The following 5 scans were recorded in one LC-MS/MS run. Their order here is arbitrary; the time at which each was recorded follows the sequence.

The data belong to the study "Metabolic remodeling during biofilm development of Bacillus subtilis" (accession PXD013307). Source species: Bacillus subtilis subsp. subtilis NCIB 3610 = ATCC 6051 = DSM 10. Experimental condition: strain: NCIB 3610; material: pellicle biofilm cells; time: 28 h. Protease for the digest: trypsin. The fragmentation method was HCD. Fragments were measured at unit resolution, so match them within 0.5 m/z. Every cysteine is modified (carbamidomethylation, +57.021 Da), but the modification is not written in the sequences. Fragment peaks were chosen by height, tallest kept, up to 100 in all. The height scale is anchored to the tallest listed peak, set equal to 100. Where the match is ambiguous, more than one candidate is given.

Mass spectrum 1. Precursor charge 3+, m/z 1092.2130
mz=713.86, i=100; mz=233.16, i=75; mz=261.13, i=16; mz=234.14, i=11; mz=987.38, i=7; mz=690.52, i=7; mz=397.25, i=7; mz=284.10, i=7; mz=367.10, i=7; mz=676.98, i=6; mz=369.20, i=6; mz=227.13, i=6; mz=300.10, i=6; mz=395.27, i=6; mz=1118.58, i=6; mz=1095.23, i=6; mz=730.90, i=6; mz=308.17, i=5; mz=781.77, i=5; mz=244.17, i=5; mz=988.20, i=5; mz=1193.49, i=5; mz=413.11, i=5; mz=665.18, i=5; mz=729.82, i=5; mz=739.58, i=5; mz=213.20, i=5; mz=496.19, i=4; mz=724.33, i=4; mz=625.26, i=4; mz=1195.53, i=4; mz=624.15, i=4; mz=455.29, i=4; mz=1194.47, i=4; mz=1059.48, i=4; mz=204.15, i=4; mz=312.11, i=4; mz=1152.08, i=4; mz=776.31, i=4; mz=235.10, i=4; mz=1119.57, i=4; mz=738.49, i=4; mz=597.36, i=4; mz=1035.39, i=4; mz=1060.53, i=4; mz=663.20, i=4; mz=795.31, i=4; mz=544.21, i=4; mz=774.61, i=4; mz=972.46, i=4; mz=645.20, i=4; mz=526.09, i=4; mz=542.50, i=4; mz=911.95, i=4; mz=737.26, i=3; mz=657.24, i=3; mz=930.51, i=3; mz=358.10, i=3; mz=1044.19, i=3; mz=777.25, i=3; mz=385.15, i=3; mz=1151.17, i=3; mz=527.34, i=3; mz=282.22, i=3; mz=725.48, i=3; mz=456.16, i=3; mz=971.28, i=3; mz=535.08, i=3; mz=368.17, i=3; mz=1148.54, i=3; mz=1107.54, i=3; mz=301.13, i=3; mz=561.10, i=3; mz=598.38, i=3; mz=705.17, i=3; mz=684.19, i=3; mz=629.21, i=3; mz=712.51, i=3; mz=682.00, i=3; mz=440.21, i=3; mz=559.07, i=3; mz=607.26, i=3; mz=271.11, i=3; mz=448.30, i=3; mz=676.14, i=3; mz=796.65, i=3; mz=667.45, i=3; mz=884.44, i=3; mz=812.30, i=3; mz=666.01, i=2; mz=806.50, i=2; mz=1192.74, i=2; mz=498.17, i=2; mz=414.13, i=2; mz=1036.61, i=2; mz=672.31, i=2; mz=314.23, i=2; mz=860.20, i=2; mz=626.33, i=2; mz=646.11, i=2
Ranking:
1. M[Oxidation]LPEGLSAEIDHGSWPIPPIFSFLQEYGK (99%)
Ion assignments: 204.15 y2 +GK; 367.10 y3 +Y; 496.19 y4 +E; 884.44 y7 +FLQ; 1118.58 y9 +FS; 713.86 y12(2+) +PPI; 261.13 b2 +M[Oxidation]L; 358.10 b3 +P; 544.21 b5 +EG; 657.24 b6 +L; 233.16 a2; 1119.57 y9 iso1
Elution time: 73.8 minutes

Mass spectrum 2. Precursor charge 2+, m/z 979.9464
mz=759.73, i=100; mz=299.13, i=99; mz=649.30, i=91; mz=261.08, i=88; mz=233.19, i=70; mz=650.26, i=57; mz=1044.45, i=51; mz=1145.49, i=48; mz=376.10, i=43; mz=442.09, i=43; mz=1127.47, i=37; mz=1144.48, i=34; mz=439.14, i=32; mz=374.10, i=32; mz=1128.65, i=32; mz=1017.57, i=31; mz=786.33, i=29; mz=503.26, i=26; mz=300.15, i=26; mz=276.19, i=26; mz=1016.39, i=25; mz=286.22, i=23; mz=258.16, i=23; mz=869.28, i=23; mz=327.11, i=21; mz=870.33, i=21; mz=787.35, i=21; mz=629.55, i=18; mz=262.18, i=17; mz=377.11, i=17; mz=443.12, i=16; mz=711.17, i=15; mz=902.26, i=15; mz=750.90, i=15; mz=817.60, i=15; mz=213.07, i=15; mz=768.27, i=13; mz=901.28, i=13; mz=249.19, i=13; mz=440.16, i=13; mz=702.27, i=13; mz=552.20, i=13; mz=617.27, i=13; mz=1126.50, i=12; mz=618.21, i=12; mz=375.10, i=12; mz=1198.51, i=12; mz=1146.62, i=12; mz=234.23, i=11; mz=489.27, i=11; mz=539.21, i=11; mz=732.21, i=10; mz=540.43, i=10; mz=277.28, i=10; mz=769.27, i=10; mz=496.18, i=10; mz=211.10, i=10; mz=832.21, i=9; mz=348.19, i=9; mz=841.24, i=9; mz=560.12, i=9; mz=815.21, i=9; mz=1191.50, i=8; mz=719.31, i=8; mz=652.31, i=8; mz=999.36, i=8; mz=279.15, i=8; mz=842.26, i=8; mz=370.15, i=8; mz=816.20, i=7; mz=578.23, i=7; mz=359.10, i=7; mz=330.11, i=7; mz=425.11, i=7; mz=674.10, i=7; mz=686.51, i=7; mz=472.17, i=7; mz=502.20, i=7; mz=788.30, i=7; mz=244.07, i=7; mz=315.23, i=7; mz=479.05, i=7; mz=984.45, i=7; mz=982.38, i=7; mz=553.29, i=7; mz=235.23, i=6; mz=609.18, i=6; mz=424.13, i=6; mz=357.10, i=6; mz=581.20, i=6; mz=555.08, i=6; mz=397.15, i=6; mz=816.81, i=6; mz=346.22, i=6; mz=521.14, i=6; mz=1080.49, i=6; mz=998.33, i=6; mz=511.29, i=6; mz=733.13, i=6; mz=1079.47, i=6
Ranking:
1. YYDPYIQDDHPLYEK (99%)
Ion assignments: 276.19 y2 +EK; 439.14 y3 +Y; 552.20 y4 +L; 649.30 y5 +P; 786.33 y6 +H; 901.28 y7 +D; 1016.39 y8 +D; 1144.48 y9 +Q; 759.73 y12(2+) +PYI; 816.81 y13(2+) +D; 327.11 b2 +YY; 442.09 b3 +D; 539.21 b4 +P; 702.27 b5 +Y; 815.21 b6 +I; 998.33 y8-H2O; 999.36 y8-NH3; 1126.50 y9-H2O; 1127.47 y9-NH3; 424.13 b3-H2O; 425.11 b3-NH3; 521.14 b4-H2O; 299.13 a2; 511.29 a4; 440.16 y3 iso1; 443.12 b3 iso1; 1128.65 y9-NH3 iso1
Elution time: 35.0 minutes

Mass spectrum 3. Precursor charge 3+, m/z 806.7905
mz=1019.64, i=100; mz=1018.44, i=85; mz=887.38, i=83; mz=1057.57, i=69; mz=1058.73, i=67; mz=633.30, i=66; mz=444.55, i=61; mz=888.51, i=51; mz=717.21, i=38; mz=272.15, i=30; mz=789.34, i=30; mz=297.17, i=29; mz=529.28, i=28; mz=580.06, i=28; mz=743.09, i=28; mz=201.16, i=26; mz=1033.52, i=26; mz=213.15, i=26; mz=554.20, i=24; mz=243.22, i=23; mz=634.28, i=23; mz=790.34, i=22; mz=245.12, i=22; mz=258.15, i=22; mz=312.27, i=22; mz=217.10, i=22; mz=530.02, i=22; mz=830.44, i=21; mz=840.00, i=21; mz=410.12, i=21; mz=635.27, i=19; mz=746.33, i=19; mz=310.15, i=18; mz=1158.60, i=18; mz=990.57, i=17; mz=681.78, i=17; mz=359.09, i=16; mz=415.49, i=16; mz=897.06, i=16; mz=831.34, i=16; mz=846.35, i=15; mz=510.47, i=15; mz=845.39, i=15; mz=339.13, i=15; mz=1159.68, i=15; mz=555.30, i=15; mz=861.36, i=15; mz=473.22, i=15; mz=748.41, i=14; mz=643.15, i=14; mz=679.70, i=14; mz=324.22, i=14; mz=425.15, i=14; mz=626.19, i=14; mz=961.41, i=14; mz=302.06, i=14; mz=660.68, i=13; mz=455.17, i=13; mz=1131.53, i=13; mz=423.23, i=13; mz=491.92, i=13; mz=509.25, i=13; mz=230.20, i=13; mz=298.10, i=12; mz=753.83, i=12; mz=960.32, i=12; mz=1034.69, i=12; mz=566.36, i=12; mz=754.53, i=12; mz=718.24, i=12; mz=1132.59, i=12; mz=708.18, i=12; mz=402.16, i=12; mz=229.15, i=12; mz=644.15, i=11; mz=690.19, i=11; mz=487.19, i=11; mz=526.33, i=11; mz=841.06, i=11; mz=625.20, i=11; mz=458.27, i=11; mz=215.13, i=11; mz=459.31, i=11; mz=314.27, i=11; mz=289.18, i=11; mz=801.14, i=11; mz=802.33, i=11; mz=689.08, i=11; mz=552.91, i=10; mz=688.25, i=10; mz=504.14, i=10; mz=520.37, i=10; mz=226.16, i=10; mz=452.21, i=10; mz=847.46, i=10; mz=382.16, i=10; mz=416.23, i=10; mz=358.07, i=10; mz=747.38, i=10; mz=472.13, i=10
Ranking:
1. RQAVVYLGMIETPDVLPLLYK (99%)
Ion assignments: 310.15 y2 +YK; 633.30 y5 +PLL; 746.33 y6 +L; 845.39 y7 +V; 1057.57 y9 +PD; 1158.60 y10 +T; 455.17 b4; 554.20 b5 +V; 717.21 b6 +Y; 359.09 b6(2+); 830.44 b7 +L; 887.38 b8 +G; 444.55 b8(2+); 1018.44 b9 +M; 566.36 b10(2+) +I; 423.23 y3 or y7(2+); 1131.53 b10 or y20(2+); 634.28 y5 iso1; 718.24 b6 iso1; 747.38 y6 iso1; 888.51 b8 iso1; 1159.68 y10 iso1
Elution time: 64.0 minutes

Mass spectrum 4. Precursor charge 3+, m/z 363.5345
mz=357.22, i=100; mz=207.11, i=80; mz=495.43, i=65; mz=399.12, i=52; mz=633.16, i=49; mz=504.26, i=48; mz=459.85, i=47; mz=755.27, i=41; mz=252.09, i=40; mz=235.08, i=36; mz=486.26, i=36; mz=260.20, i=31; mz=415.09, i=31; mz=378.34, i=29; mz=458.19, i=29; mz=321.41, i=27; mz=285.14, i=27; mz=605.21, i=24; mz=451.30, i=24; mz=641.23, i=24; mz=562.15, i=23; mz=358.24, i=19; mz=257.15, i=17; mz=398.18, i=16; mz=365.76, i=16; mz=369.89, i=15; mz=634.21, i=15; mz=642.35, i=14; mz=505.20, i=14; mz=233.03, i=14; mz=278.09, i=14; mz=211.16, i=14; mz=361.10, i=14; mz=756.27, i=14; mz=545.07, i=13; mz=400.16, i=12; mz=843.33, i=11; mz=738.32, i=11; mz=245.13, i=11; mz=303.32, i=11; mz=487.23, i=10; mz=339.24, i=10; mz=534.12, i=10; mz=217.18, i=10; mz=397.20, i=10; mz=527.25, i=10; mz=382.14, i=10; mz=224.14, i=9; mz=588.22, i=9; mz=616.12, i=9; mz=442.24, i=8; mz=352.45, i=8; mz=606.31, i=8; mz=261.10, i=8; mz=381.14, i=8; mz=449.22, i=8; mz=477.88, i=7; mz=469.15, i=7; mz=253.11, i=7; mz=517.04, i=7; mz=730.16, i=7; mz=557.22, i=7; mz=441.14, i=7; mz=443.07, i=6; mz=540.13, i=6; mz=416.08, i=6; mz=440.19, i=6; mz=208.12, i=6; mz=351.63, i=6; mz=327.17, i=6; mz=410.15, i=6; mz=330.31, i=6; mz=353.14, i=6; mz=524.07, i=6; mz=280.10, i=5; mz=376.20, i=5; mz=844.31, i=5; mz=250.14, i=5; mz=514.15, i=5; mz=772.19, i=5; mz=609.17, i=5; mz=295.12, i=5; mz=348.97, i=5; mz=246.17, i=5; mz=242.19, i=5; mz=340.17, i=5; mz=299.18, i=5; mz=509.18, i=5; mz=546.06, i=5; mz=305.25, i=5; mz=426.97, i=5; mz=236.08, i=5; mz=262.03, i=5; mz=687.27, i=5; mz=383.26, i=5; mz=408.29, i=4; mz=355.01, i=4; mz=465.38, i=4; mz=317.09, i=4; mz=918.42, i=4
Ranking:
1. VAYNHFPLK (99%)
Ion assignments: 260.20 y2 +LK; 357.22 y3 +P; 504.26 y4 +F; 641.23 y5 +H; 321.41 y5(2+); 755.27 y6 +N; 378.34 y6(2+); 918.42 y7 +Y; 459.85 y7(2+); 495.43 y8(2+) +A; 415.09 b7(2+); 339.24 y3-H2O; 358.24 y3 iso1; 505.20 y4 iso1; 756.27 y6 iso1
Elution time: 29.7 minutes

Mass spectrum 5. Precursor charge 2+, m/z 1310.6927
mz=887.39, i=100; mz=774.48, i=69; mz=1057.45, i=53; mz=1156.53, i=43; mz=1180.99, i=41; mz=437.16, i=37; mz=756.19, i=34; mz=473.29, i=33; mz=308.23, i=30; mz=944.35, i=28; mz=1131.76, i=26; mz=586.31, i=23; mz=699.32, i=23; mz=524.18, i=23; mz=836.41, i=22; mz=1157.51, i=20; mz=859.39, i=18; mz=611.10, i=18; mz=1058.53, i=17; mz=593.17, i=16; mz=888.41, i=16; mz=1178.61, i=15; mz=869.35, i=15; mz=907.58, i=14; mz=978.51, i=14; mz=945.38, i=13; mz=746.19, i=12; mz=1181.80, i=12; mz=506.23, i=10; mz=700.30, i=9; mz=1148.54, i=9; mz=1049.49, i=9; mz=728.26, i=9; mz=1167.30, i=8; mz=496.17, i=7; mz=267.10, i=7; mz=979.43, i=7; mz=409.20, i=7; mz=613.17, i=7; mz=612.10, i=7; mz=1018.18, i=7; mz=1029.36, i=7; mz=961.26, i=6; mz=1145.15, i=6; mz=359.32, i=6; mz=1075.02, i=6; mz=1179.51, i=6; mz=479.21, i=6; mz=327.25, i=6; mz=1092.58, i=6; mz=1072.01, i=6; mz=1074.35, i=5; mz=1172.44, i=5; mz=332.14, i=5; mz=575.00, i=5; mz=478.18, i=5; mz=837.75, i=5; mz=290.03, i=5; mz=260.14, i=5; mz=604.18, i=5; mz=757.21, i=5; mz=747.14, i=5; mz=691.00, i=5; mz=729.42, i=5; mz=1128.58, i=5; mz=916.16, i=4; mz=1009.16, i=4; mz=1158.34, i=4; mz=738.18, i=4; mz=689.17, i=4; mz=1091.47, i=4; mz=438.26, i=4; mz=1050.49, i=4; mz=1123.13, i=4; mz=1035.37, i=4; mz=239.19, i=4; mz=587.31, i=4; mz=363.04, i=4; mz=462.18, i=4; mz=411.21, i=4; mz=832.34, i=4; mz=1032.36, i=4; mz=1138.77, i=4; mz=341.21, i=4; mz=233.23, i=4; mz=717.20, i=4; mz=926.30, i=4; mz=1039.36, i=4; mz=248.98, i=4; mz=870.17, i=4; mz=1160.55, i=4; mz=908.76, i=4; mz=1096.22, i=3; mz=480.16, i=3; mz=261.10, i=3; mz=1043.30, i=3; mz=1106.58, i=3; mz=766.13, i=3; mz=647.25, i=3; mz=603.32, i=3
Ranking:
1. LGHESSYIGIVGNDEAAAHLLNVLK (99%)
Ion assignments: 260.14 y2 +LK; 359.32 y3 +V; 473.29 y4 +N; 586.31 y5 +L; 699.32 y6 +L; 836.41 y7 +H; 907.58 y8 +A; 978.51 y9 +A; 1049.49 y10 +A; 1178.61 y11 +E; 308.23 b3 +LGH; 437.16 b4 +E; 524.18 b5 +S; 611.10 b6 +S; 887.39 b8 +YI; 944.35 b9 +G; 1057.45 b10 +I; 1156.53 b11 +V; 1131.76 b22(2+); 1180.99 b23(2+) +V; 341.21 y3-H2O; 290.03 b3-H2O; 506.23 b5-H2O; 593.17 b6-H2O; 756.19 b7-H2O; 869.35 b8-H2O; 926.30 b9-H2O; 1039.36 b10-H2O; 409.20 a4; 496.17 a5; 746.19 a7; 859.39 a8; 1128.58 a11; 438.26 b4 iso1; 587.31 y5 iso1; 612.10 b6 iso1; 700.30 y6 iso1; 757.21 b7-H2O iso1; 870.17 b8-H2O iso1; 888.41 b8 iso1; 908.76 y8 iso1; 945.38 b9 iso1; 979.43 y9 iso1; 1050.49 y10 iso1; 1058.53 b10 iso1; 1157.51 b11 iso1; 1179.51 y11 iso1
Elution time: 53.2 minutes